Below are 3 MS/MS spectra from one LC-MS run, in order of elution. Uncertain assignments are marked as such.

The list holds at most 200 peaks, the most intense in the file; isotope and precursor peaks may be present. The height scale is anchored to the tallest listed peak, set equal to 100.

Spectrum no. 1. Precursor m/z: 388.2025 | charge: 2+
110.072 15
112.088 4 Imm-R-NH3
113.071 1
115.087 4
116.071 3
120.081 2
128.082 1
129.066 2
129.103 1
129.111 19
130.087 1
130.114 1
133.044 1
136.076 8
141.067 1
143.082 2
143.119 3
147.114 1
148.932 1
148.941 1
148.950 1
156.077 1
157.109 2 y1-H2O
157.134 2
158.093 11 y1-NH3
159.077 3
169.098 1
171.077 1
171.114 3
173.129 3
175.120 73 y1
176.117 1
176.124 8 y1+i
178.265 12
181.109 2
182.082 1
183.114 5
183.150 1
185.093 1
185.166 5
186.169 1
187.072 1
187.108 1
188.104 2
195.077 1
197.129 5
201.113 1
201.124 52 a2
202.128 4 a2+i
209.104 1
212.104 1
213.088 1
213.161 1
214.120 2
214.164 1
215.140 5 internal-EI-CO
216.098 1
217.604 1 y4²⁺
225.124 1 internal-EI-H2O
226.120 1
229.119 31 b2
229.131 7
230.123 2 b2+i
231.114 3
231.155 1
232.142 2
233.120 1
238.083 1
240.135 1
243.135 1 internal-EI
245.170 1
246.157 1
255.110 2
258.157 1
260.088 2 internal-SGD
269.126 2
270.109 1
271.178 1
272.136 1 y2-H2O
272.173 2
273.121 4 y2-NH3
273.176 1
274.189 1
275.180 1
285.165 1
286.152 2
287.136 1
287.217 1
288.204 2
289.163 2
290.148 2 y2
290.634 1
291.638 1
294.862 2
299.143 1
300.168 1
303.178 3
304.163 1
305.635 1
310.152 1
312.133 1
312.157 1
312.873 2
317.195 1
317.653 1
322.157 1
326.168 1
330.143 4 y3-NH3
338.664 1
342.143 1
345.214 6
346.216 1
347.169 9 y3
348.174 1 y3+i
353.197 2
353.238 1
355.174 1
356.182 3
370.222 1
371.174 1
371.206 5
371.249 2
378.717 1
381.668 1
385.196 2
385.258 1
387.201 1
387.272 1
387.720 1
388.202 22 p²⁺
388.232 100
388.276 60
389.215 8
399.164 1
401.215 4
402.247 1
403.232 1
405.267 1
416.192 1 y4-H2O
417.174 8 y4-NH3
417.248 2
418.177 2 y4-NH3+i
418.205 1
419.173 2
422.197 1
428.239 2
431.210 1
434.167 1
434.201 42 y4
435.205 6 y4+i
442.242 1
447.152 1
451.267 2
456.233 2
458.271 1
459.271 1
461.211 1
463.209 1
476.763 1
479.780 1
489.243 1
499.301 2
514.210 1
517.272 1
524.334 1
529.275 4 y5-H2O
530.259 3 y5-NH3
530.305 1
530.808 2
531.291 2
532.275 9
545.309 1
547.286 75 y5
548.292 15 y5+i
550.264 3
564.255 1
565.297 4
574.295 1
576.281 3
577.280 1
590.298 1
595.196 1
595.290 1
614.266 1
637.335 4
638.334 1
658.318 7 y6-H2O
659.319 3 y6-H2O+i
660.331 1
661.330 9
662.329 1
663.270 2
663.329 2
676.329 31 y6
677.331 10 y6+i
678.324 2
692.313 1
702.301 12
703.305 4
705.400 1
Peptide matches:
#1 VEISGDR [confident, 98%]

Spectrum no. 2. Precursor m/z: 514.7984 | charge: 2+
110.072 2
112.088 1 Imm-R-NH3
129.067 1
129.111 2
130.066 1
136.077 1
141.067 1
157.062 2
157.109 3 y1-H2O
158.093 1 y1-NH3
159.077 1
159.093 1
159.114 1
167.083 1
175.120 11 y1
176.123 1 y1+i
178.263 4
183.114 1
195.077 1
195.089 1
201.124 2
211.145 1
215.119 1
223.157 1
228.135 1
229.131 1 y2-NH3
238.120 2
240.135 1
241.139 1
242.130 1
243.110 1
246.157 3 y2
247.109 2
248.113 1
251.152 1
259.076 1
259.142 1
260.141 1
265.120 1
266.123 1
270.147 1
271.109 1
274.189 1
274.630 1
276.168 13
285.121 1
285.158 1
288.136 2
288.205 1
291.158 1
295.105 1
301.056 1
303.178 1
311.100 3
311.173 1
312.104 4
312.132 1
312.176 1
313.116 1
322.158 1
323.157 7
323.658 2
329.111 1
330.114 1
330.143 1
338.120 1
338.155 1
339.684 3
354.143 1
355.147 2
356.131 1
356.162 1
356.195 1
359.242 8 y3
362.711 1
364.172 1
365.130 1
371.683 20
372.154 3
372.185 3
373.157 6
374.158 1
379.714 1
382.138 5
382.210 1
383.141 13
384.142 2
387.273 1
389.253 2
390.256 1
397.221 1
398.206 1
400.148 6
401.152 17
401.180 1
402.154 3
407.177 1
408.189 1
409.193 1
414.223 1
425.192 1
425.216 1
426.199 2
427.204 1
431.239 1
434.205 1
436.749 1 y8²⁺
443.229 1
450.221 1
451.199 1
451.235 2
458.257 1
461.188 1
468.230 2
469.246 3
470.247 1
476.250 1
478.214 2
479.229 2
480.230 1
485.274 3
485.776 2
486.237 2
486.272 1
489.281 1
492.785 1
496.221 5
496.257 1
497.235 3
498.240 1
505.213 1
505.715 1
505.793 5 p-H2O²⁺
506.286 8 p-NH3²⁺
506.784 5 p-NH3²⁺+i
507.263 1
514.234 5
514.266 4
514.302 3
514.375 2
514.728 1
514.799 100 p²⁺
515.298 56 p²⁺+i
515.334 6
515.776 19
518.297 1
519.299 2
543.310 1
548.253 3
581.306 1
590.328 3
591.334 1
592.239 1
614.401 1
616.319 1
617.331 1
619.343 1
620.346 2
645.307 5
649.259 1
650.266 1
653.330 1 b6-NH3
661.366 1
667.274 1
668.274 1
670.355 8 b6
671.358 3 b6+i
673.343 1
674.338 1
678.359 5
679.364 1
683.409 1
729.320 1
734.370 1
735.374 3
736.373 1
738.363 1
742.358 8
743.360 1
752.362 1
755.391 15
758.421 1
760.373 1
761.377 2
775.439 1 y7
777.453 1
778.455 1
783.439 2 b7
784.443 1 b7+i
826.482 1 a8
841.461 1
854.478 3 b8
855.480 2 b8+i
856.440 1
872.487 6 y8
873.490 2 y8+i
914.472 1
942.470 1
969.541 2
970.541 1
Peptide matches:
#1 RPTISDLAR [possible, 60%]
#2 another sequence or form [possible, 40%]

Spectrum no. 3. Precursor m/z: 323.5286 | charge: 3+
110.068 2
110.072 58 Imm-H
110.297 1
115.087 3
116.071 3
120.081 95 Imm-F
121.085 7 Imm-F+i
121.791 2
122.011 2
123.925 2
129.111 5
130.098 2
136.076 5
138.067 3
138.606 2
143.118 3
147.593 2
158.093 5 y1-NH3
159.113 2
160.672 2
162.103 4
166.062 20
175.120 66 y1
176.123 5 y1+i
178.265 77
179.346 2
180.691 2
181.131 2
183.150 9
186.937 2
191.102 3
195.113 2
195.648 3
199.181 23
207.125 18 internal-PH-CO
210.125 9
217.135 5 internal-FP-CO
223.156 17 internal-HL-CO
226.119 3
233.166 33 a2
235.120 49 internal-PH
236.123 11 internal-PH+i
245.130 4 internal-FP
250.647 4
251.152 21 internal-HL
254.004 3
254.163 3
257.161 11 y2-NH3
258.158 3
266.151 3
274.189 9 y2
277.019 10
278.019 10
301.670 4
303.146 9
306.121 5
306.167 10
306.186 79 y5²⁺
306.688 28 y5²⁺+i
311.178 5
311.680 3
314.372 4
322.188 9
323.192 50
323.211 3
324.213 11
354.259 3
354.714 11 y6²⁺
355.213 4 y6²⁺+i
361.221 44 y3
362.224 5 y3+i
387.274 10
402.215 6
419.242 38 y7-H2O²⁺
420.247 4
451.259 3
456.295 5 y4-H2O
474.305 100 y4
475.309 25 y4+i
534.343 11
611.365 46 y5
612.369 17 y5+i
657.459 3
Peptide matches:
#1 LFPHLSVR [confident, 98%]

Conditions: Sample from Rhizobium etli CFN 42. Comparative proteomics of Rhizobium etli CFN42 grown free-living for 6 h in ammonium-succinate minimal medium versus bacteroids isolated from Phaseolus vulgaris nodules at 18 days post-inoculation. Protein profiles were used to identify condition-specific isoenzymes and to infer transcriptional regulatory networks for each state. Recorded for this sample: strain: CFN42; material: bacteroids from root nodules; setting: symbiosis with Phaseolus vulgaris; time: 18 days post-inoculation. The proteins underwent trypsin digestion. Spectra were acquired by HCD fragmentation; the instrument was LTQ.